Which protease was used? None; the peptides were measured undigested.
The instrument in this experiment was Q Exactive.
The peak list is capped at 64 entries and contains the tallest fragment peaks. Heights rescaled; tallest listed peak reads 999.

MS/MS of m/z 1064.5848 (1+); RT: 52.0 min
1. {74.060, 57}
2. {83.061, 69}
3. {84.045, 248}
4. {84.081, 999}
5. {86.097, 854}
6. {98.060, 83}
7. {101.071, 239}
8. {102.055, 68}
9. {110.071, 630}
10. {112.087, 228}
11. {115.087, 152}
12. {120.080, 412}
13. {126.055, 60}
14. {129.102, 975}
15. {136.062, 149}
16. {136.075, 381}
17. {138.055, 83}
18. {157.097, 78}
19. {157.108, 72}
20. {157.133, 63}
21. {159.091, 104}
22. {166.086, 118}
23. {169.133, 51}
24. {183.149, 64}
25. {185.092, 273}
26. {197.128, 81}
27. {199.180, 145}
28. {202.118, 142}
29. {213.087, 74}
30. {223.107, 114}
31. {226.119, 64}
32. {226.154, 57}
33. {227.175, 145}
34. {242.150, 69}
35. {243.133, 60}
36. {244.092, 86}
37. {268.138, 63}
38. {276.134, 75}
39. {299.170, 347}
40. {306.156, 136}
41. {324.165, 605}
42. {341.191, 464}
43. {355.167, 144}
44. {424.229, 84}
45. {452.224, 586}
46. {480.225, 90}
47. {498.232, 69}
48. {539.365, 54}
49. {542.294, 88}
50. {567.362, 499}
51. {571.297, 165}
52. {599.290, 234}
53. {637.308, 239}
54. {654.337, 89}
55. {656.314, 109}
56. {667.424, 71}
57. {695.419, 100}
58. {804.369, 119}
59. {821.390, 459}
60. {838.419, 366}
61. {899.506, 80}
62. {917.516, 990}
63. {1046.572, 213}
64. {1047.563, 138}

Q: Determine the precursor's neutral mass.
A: It is 1063.578 Da, since (m/z − 1.00728) × 1 gives that value.

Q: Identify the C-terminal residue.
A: Phenylalanine, i.e. F.

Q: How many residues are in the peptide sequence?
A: A total of 9 residues.

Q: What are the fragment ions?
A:
166.086 y1
223.107 y2
498.232 y4
654.337 y5
838.419 y7
227.175 b2
567.362 b5
695.419 b6
899.506 b8
480.225 y4-H2O
637.308 y5-NH3
821.390 y7-NH3
199.180 a2
539.365 a5
667.424 a6
1046.572 prec-H2O
1047.563 prec-NH3
341.191 int PSR
84.045 immonium Q-NH3
86.097 immonium L/I
101.071 immonium Q
112.087 immonium R-NH3
120.080 immonium F

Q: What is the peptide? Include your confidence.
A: LLPSRQFGF
Match probability: 0.99
Also possible: nothing close

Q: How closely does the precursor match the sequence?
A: The error is -3.7 ppm, given a calculated m/z of 1064.5887.

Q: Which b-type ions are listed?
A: b2, b5, b6 and b8.

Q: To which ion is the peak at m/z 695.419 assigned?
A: The peak at m/z 695.419 comes from b6, that is, the first 6 residues (LLPSRQ), charge 1+.

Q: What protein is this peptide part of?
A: Small ribosomal subunit protein uS8 (RPS15A, P62244), residues 93 to 101.